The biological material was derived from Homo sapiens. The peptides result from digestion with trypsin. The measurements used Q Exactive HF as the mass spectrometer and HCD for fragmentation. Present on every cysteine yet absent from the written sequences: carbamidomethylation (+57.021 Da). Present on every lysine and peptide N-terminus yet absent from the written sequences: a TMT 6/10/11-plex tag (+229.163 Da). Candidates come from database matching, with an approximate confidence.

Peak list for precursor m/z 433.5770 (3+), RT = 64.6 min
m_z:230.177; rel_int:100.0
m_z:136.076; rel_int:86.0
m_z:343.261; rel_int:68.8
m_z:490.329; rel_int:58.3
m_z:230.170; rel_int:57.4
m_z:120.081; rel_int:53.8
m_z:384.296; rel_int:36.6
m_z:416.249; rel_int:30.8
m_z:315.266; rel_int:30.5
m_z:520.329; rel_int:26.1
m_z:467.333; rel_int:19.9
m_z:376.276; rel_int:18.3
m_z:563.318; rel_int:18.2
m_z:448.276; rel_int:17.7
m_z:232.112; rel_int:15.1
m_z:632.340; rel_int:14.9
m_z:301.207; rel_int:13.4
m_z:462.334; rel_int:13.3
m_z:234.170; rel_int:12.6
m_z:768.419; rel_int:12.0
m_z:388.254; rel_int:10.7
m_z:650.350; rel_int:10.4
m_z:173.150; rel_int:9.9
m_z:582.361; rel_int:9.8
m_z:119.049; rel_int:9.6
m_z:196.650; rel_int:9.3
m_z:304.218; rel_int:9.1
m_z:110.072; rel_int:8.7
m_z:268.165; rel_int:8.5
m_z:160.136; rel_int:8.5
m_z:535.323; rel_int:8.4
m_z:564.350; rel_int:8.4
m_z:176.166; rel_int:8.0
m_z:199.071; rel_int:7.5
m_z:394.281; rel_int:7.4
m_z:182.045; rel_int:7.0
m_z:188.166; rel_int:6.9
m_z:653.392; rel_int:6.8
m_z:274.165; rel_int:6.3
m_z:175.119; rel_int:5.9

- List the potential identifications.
  WFSESGK, probability 90%

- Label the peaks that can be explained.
  imm. F 120.081, cleaved tag 230.170, y1+ 376.276, a1+ 388.254, b1+ 416.249, y3+ 520.329, a2+ 535.323, b2+ 563.318, b3-H2O+ 632.340, b3+ 650.350

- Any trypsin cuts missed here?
  The peptide contains none.

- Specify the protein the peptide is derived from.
  Pachytene checkpoint protein 2 homolog (TRIP13, Q15645), residues 221 to 227.